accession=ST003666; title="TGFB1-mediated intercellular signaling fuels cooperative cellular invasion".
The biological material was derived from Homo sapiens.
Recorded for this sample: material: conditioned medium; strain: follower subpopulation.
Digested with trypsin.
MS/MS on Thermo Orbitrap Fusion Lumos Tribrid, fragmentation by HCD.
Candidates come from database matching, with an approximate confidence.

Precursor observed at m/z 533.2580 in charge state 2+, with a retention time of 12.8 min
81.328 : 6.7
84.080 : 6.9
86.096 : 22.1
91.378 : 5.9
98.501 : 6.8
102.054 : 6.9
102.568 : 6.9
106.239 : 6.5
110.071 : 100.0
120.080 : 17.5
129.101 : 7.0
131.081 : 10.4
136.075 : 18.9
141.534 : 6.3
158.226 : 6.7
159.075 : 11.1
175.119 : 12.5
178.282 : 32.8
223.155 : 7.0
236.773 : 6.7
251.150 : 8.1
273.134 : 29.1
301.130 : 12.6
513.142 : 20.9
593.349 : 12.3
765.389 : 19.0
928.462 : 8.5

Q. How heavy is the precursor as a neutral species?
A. 1064.501 Da, i.e. (m/z − 1.00728) × 2.

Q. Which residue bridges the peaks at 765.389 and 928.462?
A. The distance between the peaks is 163.073, which fits the residue mass of tyrosine (Y), 163.063.

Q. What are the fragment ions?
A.
| m/z | ion |
|---|---|
| 175.119 | y1 |
| 593.349 | y5 |
| 765.389 | y7 |
| 928.462 | y8 |
| 301.130 | b2 |
| 273.134 | a2 |
| 131.081 | int. SA-CO |
| 159.075 | int. SA |
| 86.096 | immonium L/I |
| 110.071 | immonium H |
| 120.080 | immonium F |
| 136.075 | immonium Y |

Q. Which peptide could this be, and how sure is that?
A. {"HYGDISAFR": 0.98}

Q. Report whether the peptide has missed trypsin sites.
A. Zero missed sites.